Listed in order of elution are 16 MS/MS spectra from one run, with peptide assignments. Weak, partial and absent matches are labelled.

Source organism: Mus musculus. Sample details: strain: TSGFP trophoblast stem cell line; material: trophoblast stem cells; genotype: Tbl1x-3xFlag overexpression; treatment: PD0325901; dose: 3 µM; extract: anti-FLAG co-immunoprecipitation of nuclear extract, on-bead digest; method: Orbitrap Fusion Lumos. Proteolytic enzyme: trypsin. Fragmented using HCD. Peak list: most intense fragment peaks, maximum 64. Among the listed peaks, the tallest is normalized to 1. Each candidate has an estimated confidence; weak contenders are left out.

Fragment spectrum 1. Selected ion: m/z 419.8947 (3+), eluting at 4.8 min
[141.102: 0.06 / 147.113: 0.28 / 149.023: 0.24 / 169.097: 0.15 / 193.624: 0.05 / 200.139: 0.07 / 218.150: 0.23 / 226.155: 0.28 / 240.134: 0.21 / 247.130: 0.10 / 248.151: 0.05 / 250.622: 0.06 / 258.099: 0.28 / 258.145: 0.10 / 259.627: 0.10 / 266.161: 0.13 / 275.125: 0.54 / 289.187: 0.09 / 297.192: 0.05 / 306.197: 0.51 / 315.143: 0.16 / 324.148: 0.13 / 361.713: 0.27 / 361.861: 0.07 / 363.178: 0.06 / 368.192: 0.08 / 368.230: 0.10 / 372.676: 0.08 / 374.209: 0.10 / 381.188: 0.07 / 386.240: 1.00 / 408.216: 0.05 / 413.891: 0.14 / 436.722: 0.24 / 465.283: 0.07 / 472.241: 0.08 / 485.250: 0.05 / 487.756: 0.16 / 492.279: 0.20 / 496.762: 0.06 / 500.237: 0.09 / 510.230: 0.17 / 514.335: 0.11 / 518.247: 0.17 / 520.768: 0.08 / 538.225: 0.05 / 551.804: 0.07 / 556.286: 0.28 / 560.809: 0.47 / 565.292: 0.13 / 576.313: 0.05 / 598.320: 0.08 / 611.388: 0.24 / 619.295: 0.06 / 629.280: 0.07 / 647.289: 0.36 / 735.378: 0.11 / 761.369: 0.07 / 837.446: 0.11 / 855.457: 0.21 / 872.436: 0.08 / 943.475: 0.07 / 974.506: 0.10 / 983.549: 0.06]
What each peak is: 147.113 (y1 +K), 218.150 (y2 +A), 289.187 (y3 +A), 386.240 (y4 +P), 193.624 (y4++), 514.335 (y5 +K), 611.388 (y6 +P), 306.197 (y6++), 855.457 (y8 +DE), 983.549 (y9 +K), 492.279 (y9++), 560.809 (y10++ +H), 374.209 (y10+++), 275.125 (b2 +HH), 518.247 (b4 +KD), 259.627 (b4++), 647.289 (b5 +E), 324.148 (b5++), 372.676 (b6++ +P), 872.436 (b7 +K), 436.722 (b7++), 485.250 (b8++ +P), 520.768 (b9++ +A), 556.286 (b10++ +A), 200.139 (y2-H2O), 368.230 (y4-H2O), 361.713 (y7-H2O++), 837.446 (y8-H2O), 551.804 (y10-H2O++), 500.237 (b4-H2O), 250.622 (b4-H2O++), 629.280 (b5-H2O), 315.143 (b5-H2O++), 247.130 (a2), 619.295 (a5), 413.891 (precursor-H2O+++), 141.102 (internal PA-CO), 169.097 (internal PA), 226.155 (internal PK), 240.134 (internal PAA), 266.161 (internal HK), 297.192 (internal KPA), 381.188 (internal HKD), 465.283 (internal PKPAA), 510.230 (internal HKDE)
Candidate peptides:
1. HHKDEPKPAAK 0.99

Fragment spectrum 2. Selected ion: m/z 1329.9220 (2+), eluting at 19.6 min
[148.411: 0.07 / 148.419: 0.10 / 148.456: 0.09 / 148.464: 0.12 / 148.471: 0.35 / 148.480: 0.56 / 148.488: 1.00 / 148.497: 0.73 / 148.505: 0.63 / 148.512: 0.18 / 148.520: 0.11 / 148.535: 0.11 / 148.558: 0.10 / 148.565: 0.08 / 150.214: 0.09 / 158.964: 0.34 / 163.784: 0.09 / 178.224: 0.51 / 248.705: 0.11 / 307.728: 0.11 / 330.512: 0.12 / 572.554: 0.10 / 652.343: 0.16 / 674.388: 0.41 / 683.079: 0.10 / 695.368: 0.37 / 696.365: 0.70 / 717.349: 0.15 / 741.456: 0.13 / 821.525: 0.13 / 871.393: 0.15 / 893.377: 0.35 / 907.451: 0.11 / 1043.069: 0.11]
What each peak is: -
Candidate peptides: none found

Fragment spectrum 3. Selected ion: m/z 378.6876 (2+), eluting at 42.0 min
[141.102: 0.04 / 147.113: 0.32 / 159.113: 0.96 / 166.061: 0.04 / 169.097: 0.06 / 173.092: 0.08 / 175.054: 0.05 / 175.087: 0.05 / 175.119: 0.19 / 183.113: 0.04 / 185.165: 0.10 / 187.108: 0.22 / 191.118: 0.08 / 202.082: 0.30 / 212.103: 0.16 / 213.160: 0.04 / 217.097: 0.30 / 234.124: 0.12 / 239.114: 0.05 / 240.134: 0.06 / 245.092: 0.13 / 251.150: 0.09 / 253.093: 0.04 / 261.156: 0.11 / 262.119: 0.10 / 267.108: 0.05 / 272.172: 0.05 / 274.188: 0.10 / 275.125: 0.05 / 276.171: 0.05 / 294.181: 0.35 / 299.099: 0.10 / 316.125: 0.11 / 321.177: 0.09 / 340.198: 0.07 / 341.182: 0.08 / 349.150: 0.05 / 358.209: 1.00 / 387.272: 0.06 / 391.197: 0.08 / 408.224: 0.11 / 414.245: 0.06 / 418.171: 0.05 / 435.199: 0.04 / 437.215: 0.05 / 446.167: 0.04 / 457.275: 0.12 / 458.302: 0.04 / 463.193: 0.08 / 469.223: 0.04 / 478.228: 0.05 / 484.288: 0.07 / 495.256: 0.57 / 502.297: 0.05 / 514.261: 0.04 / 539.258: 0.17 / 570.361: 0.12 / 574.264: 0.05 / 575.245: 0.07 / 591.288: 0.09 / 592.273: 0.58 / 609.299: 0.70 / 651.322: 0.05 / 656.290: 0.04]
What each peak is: -
Candidate peptides: unidentified

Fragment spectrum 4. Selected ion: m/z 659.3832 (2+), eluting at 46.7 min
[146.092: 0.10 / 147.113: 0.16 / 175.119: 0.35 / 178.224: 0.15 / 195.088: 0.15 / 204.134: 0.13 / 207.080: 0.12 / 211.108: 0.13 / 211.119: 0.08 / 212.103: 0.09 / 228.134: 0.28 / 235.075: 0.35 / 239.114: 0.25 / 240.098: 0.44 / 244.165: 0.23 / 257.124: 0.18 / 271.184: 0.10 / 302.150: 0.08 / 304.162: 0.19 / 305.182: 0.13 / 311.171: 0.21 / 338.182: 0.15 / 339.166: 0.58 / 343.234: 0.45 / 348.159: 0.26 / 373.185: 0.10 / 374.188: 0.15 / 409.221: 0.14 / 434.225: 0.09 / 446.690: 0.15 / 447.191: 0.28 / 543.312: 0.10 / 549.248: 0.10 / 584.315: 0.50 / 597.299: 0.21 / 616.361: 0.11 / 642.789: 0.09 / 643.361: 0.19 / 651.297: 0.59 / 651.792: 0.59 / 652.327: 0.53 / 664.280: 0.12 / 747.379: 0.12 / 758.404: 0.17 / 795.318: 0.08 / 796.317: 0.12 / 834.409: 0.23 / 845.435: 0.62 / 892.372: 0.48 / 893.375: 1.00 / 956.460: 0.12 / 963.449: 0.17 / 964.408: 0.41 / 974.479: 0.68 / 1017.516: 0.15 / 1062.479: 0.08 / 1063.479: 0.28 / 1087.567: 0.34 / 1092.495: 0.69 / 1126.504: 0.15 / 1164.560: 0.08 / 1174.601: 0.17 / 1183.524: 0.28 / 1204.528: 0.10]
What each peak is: -
Candidate peptides: no peptide assigned

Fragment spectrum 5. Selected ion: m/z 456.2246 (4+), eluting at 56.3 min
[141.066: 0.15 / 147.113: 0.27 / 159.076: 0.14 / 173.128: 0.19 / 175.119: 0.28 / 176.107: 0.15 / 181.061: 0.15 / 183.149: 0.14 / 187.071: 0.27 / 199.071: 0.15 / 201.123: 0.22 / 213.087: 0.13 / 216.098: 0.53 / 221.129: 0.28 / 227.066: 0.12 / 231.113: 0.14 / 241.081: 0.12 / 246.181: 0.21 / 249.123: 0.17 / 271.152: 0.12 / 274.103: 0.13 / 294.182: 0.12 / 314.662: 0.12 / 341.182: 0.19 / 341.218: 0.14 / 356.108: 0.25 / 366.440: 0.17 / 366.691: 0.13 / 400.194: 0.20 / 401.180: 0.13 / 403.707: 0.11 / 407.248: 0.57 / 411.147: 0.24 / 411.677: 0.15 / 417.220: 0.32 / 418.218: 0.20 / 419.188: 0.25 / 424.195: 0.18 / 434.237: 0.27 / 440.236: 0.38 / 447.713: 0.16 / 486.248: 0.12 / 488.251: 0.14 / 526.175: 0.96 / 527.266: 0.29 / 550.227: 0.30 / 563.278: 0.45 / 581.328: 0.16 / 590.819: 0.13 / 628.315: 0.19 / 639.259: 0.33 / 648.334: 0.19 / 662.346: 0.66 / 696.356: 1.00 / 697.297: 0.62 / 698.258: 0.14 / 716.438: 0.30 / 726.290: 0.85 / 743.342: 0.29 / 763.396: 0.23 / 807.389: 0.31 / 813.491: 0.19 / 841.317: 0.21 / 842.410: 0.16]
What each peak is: 175.119 (y1 +R), 440.236 (y4 +GAH), 527.266 (y5 +S), 628.315 (y6 +T), 314.662 (y6++), 743.342 (y7 +D), 842.410 (y8 +V), 488.251 (y14+++), 366.440 (y14++++), 241.081 (b2-H2O), 366.691 (y14++++ 13C)
Candidate peptides:
1. EETPLSHSVVDTSGAHR 0.90

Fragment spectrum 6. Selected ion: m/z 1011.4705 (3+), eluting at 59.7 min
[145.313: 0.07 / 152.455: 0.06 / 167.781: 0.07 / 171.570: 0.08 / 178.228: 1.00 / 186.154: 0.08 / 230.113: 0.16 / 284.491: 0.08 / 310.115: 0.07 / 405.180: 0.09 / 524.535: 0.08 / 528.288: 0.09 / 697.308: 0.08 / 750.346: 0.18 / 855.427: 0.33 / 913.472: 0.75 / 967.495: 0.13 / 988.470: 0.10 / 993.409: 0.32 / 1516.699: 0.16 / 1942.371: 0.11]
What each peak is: -
Candidate peptides: no peptide assigned

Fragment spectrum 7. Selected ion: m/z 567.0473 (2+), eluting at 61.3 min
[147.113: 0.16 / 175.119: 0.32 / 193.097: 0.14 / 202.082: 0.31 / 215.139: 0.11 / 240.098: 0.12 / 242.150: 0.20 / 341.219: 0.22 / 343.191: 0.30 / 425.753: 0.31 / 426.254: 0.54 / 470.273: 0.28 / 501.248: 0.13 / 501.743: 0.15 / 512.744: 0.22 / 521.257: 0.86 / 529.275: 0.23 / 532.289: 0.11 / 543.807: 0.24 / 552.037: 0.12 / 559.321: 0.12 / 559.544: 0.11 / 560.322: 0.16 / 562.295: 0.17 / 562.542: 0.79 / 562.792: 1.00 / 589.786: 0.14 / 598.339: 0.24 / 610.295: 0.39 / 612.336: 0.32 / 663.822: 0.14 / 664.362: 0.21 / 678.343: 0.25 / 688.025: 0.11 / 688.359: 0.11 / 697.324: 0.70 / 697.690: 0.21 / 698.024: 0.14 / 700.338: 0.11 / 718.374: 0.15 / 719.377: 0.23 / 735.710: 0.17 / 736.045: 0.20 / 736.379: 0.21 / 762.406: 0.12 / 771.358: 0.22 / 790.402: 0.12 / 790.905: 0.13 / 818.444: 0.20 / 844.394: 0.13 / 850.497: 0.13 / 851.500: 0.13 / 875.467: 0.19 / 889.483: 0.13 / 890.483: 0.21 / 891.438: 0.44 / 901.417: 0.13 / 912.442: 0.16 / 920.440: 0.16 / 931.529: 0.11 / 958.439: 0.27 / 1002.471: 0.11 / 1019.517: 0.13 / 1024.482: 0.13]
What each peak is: -
Candidate peptides: not identified

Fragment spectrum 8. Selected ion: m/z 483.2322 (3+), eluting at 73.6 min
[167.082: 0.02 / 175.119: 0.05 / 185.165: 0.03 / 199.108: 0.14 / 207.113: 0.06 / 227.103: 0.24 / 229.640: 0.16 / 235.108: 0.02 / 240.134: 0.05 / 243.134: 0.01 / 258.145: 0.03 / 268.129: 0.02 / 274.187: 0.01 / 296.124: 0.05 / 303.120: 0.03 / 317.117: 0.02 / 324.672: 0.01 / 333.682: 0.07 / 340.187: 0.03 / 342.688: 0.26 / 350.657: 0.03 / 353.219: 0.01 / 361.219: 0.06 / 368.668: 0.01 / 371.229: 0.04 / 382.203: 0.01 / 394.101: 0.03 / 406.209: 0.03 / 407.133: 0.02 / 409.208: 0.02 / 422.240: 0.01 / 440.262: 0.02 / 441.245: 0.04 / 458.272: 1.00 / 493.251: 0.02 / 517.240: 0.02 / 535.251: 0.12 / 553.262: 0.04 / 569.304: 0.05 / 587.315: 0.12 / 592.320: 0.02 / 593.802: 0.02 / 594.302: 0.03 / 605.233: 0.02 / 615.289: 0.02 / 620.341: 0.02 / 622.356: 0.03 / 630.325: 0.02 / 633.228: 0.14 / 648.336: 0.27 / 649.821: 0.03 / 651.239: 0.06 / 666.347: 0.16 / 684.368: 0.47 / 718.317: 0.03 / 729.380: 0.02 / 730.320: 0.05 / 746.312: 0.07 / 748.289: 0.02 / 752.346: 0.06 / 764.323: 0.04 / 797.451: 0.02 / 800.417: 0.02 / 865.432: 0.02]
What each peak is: -
Candidate peptides: not identified

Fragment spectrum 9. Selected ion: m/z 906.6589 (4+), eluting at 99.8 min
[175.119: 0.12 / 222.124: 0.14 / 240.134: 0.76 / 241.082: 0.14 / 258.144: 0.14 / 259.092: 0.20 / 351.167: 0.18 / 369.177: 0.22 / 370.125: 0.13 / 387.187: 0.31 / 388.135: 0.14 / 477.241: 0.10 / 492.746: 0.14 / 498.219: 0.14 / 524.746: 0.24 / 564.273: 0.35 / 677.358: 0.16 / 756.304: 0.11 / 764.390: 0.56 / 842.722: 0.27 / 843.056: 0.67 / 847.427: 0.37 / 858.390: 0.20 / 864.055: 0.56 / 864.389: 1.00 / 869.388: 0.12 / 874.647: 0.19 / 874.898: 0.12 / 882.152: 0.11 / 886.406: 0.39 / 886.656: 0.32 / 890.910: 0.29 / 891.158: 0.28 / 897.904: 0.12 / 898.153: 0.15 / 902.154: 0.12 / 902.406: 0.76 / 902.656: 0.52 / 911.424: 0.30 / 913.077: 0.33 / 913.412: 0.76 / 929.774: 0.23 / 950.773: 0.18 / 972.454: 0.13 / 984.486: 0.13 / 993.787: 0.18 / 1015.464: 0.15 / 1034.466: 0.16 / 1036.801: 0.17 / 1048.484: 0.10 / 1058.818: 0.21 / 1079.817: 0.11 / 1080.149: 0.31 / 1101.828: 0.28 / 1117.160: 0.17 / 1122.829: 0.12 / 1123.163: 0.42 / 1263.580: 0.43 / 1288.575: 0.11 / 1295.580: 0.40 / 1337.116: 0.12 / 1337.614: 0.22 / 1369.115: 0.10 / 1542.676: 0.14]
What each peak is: 175.119 (y1 +R), 477.241 (y5), 564.273 (y6 +S), 677.358 (y7 +I), 764.390 (y8 +S), 911.424 (y9 +M[+15.9949]), 1048.484 (y10 +H), 524.746 (y10++), 1295.580 (y23++), 864.055 (y23+++), 1369.115 (y24++ +F), 913.077 (y24+++), 950.773 (y25+++ +L), 993.787 (y26+++ +E), 1036.801 (y27+++ +E), 1079.817 (y28+++ +E), 1122.829 (y29+++ +E), 258.144 (b2 +EK), 387.187 (b3 +E), 1034.466 (b8), 1288.575 (b21++), 847.427 (y9-CH4SO), 984.486 (y10-CH4SO), 492.746 (y10-CH4SO++), 1263.580 (y23-CH4SO++), 1337.116 (y24-CH4SO++), 240.134 (b2-H2O), 369.177 (b3-H2O), 498.219 (b4-H2O), 756.304 (b6-H2O), 869.388 (b7-H2O), 902.154 (precursor-H2O++++), 902.406 (precursor-NH3++++), 241.082 (internal EE-H2O), 259.092 (internal EE), 370.125 (internal EEE-H2O), 388.135 (internal EEE), 864.389 (y23+++ 13C), 902.656 (precursor-NH3++++ 13C), 913.412 (y24+++ 13C), 1080.149 (y28+++ 13C), 1123.163 (y29+++ 13C), 1337.614 (y24-CH4SO++ 13C)
Candidate peptides:
1. EKEEEELFPESERPEMLSEQEHM[+15.9949]SISGSSAR 0.90

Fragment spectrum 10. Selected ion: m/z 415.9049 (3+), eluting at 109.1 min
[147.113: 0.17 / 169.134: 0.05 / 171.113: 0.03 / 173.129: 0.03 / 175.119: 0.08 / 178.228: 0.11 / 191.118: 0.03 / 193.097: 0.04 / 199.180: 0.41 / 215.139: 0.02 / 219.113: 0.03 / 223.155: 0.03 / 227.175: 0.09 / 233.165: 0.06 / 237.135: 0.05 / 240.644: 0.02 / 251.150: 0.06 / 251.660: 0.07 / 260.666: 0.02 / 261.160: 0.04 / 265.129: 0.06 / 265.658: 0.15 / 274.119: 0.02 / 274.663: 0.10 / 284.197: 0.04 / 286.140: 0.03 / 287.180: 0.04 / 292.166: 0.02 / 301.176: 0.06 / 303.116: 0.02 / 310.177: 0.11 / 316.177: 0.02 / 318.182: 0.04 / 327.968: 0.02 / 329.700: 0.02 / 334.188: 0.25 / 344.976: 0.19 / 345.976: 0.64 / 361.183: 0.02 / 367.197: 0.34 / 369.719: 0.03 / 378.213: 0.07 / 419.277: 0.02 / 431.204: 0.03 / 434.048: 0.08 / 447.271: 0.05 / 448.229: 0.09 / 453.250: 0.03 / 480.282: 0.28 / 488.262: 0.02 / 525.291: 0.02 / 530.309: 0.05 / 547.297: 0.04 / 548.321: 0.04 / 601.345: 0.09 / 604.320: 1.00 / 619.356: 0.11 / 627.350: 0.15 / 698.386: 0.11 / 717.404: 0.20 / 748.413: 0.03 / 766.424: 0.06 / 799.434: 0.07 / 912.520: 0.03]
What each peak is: 147.113 (y1 +K), 310.177 (y2 +Y), 367.197 (y3 +G), 480.282 (y4 +L), 240.644 (y4++), 627.350 (y5 +F), 698.386 (y6 +A), 799.434 (y7 +T), 912.520 (y8 +L), 525.291 (y9++ +H), 334.188 (b3 +PVH), 447.271 (b4 +L), 548.321 (b5 +T), 274.663 (b5++), 619.356 (b6 +A), 766.424 (b7 +F), 292.166 (y2-H2O), 316.177 (b3-H2O), 530.309 (b5-H2O), 265.658 (b5-H2O++), 601.345 (b6-H2O), 301.176 (b6-H2O++), 748.413 (b7-H2O), 169.134 (a2), 419.277 (a4), 318.182 (internal FLG)
Candidate peptides:
1. PVHLTAFLGYK 0.90

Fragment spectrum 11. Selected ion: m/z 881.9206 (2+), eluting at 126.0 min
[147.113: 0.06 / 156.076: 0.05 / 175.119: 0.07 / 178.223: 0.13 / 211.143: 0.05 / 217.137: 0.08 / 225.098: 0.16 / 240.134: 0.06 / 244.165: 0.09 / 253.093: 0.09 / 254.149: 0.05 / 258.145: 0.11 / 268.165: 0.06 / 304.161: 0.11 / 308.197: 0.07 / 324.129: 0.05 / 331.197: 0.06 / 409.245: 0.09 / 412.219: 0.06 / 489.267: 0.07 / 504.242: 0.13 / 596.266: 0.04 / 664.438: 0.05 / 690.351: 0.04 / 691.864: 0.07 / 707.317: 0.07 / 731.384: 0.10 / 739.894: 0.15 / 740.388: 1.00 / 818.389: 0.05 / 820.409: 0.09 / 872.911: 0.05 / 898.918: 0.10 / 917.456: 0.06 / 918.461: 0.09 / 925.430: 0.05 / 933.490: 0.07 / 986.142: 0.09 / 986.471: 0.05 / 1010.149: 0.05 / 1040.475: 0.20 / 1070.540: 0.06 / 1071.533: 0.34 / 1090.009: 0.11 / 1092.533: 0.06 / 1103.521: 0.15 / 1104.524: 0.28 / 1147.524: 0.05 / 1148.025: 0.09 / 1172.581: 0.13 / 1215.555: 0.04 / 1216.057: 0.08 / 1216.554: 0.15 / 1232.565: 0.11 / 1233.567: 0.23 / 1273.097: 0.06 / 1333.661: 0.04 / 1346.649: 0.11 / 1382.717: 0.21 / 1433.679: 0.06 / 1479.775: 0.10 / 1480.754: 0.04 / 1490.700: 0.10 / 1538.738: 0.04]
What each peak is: 147.113 (y1 +K), 707.317 (y7), 820.409 (y8 +L), 933.490 (y9 +I), 1538.738 (y14), 225.098 (b2 +HS), 925.430 (b8-H2O), 872.911 (precursor-H2O++)
Candidate peptides:
1. HSLEC[+45.9877]TLILTEGDSAK 0.90
Probable co-eluting peptide: ASLGSLEGEVEAEASSPK (2+), giving 244.165 (y2), 331.197 (y3), 489.267 (y5), 818.389 (y8), 917.456 (y9), 1103.521 (y11), 1232.565 (y12)

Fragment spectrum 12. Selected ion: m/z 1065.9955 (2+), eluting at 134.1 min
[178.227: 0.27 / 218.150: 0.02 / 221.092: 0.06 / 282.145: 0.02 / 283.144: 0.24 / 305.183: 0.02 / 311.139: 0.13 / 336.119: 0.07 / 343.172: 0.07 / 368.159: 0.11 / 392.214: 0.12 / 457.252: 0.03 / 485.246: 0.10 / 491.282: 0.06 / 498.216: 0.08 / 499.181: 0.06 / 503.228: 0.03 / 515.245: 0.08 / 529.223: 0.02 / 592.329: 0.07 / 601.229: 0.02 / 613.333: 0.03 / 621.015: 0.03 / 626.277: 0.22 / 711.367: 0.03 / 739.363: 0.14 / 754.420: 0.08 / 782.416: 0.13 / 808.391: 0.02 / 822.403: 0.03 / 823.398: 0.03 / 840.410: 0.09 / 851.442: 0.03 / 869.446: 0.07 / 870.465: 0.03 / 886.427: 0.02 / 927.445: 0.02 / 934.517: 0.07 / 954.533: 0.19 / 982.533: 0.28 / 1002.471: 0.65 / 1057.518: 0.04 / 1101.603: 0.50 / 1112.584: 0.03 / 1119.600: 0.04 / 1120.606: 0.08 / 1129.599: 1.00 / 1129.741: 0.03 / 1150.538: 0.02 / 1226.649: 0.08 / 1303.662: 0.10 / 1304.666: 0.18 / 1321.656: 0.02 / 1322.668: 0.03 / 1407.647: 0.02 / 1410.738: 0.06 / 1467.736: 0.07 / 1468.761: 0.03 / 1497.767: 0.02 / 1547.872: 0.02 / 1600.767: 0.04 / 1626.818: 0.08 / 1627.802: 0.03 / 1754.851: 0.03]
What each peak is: -
Candidate peptides: no confident match

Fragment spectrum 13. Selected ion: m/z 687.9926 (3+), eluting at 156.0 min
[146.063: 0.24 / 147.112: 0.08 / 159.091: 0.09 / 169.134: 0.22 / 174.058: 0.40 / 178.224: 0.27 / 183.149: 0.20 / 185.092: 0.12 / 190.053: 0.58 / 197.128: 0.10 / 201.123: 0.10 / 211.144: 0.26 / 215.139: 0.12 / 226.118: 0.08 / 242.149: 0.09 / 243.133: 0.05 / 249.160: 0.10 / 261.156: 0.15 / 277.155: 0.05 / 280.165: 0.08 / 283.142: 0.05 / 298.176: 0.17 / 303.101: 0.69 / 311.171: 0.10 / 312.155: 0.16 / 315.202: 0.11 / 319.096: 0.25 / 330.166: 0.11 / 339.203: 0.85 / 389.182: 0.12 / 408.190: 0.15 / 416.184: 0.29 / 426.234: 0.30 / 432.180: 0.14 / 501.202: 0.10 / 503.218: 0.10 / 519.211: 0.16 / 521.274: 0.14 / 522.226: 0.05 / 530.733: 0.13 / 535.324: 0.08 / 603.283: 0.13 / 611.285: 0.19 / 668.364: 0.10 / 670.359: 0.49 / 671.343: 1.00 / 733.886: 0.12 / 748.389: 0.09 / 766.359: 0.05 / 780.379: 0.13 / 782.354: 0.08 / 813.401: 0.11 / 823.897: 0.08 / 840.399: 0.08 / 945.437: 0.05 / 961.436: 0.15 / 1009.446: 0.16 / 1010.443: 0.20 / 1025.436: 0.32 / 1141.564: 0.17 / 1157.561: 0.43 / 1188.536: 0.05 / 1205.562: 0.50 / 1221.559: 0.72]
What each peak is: 147.112 (y1 +K), 261.156 (y2 +N), 408.190 (y3 +M[+15.9949]), 521.274 (y4 +L), 782.354 (y6 +NM[+15.9949]), 1025.436 (y8 +NE), 1221.559 (y10 +PV), 611.285 (y10++), 780.379 (y13++ +PLQ), 823.897 (y14++ +S), 174.058 (b1 +[+42.0106]-M), 303.101 (b2 +E), 416.184 (b3 +L), 503.218 (b4 +S), 961.436 (y8-CH4SO), 1157.561 (y10-CH4SO), 146.063 (a1), 280.165 (internal LSP-H2O), 298.176 (internal LSP), 311.171 (internal PVN), 312.155 (internal ELS-H2O), 330.166 (internal ELS), 339.203 (internal PLQ), 426.234 (internal SPLQ), 535.324 (internal PLQPV)
Candidate peptides:
1. [+42.0106]-MELSPLQPVNENM[+15.9949]LM[+15.9949]NK 0.85
2. [+42.0106]-M[+15.9949]ELSPLQPVNENMLM[+15.9949]NK 0.10

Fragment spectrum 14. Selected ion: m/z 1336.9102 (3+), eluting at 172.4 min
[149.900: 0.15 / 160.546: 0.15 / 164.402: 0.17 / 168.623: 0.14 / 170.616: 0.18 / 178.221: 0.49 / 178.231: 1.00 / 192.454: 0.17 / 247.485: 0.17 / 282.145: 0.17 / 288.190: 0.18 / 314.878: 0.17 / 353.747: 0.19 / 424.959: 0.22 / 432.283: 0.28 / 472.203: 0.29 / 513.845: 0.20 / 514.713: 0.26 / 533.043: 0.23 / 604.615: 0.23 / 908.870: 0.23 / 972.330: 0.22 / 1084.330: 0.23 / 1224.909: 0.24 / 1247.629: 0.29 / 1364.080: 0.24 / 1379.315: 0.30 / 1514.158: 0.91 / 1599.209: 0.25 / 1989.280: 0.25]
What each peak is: -
Candidate peptides: unknown

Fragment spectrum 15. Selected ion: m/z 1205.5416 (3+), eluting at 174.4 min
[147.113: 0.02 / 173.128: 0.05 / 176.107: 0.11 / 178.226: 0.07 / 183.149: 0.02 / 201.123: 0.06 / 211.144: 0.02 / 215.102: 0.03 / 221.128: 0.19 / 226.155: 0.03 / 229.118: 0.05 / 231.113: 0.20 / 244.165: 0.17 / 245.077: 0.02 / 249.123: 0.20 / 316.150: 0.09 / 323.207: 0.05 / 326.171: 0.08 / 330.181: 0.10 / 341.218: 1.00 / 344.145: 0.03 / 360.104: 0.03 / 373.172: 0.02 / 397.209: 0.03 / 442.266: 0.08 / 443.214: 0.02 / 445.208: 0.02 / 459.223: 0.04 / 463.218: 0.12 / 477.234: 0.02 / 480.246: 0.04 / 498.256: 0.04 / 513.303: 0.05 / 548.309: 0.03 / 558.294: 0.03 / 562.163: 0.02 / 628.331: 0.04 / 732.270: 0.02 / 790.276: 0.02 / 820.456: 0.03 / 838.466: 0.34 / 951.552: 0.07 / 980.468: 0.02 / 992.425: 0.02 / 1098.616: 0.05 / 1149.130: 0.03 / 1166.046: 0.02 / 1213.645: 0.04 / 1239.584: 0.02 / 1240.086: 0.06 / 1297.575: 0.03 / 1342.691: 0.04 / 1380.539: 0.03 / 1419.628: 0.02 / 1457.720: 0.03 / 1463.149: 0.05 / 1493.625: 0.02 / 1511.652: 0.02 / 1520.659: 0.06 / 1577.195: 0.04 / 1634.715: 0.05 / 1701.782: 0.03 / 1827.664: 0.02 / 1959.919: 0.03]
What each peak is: 147.113 (y1 +K), 244.165 (y2 +P), 341.218 (y3 +P), 442.266 (y4 +T), 513.303 (y5 +A), 628.331 (y6 +D), 838.466 (y8 +PL), 951.552 (y9 +L), 1098.616 (y10 +F), 1213.645 (y11 +D), 1342.691 (y12 +E), 1457.720 (y13 +D), 1701.782 (y15 +DE), 1166.046 (y21++), 1239.584 (y22++ +F), 249.123 (b2 +FT), 463.218 (b4 +VD), 226.155 (y2-H2O), 323.207 (y3-H2O), 820.456 (y8-H2O), 1511.652 (y27-NH3++), 231.113 (b2-H2O), 330.181 (b3-H2O), 445.208 (b4-H2O), 558.294 (b5-H2O), 221.128 (a2), 173.128 (internal TV-CO), 183.149 (internal LP-CO), 201.123 (internal TV), 211.144 (internal LP), 215.102 (internal VD), 229.118 (internal DL), 245.077 (internal DE), 316.150 (internal TVD), 326.171 (internal PLD), 344.145 (internal DLD), 360.104 (internal DED), 373.172 (internal DEK), 397.209 (internal PLDA), 443.214 (internal VDLD), 498.256 (internal PLDAT), 1240.086 (y22++ 13C)
Candidate peptides:
1. FTVDLDSDEDFSGLDEKDEDEDFLPLDATPPK 0.99

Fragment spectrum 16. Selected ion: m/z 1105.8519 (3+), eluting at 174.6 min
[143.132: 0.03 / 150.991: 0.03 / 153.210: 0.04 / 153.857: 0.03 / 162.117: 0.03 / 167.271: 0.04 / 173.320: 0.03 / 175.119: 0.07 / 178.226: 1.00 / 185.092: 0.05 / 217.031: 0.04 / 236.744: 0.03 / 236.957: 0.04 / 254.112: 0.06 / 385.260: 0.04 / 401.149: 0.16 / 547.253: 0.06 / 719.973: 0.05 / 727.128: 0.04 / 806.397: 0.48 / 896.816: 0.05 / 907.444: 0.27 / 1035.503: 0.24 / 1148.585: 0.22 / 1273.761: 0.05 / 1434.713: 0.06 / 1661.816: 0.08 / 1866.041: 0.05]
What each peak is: -
Candidate peptides: no confident match